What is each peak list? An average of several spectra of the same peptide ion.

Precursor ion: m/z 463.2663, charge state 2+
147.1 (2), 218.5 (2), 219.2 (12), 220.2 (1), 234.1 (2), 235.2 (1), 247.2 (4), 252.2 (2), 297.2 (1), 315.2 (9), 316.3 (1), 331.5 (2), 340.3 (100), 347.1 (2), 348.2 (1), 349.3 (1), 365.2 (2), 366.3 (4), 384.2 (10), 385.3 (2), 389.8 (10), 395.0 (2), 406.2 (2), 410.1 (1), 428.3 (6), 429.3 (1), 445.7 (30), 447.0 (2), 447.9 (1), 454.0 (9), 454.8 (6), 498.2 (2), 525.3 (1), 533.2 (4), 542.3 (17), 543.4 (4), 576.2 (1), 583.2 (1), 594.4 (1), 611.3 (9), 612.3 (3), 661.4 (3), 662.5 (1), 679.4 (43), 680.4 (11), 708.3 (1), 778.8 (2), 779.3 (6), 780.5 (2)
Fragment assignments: y1 +K (147.1), y3 +PA (315.2), y4 +L (428.3), y5 +N (542.3), y6 +H (679.4), y6++ (340.3), y7++ +V (389.8), b2 +FV (247.2), b3 +H (384.2), b4 +N (498.2), b5 +L (611.3), b7 +PA (779.3), y6-H2O (661.4), b3-H2O (366.3), a2 (219.2), b3 isotope (385.3), y4 isotope (429.3), y5 isotope (543.4), b5 isotope (612.3), y6-H2O isotope (662.5), y6 isotope (680.4)
Top hit: FVHNLPAK [0.99]
Elemental formula: C44H68N12O10
Calculated mass: 924.5181 Da
Bonds covered: 6 of 7
From protein: Large ribosomal subunit protein eL33B (rpl35a, Q9USG6)

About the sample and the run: The sample is from Schizosaccharomyces pombe. How were the ions fragmented? By CID. Fragments were measured at unit resolution, so match them within 0.5 m/z.